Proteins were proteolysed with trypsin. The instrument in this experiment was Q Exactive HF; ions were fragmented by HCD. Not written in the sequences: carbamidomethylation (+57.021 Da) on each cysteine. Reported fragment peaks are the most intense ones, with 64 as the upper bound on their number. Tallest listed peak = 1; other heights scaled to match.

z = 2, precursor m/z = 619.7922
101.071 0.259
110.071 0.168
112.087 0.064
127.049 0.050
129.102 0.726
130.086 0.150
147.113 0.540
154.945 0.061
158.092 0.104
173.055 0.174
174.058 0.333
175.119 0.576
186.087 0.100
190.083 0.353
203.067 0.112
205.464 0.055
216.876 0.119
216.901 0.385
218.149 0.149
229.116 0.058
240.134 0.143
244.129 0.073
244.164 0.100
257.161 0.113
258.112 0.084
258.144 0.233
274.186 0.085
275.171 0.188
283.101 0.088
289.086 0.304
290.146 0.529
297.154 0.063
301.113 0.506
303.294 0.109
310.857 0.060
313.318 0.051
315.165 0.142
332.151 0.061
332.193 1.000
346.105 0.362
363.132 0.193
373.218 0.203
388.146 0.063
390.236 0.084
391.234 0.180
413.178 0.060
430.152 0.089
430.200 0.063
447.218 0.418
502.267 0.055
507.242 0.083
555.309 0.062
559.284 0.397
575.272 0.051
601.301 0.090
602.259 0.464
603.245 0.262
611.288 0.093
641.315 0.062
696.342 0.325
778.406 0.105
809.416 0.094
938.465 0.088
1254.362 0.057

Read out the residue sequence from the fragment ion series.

At charge 2+, a precursor m/z of 619.7922 gives a neutral mass of 1237.570 Da.

y-ion series, C-terminus onward, starting at 19.018 (water plus a proton):
y1 175.119: +156.101 = R
y3 373.218: +198.099 = tentatively P + T, order unknown
y4 502.267: +129.049 = E
y5 559.284: +57.017 = G
y6 696.342: +137.058 = H
y7 809.416: +113.074 = L/I
y8 938.465: +129.049 = E
Last y ion to whole peptide (MH+): 300.11 = tentatively H + Y, or N + W, order unknown

b series from the N-terminal end, starting value H+ (1.007):
b2 173.055: +172.048 = tentatively D + G, order unknown
b3 301.113: +128.058 = Q
b4 430.152: +129.039 = E

These steps get as far as [gap 172.048]QELHGE[gap 198.099]R, leaving the gaps open. Mass does not tell L from I, so L stands for either.

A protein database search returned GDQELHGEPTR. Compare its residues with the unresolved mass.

172.048: GD, 172.048 by calculation
198.099: PT, 198.100 by calculation
Whole peptide: calculated 1237.569 Da, measured 1237.570.

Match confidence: confident
Identified fragments: 175.12 y1; 373.22 y3; 502.27 y4; 559.28 y5; 696.34 y6; 809.42 y7; 938.47 y8; 173.06 b2; 301.11 b3; 430.15 b4; 158.09 y1-NH3; 283.10 b3-H2O; 611.29 prec-NH3++; 101.07 immonium Q; 110.07 immonium H; 112.09 immonium R-NH3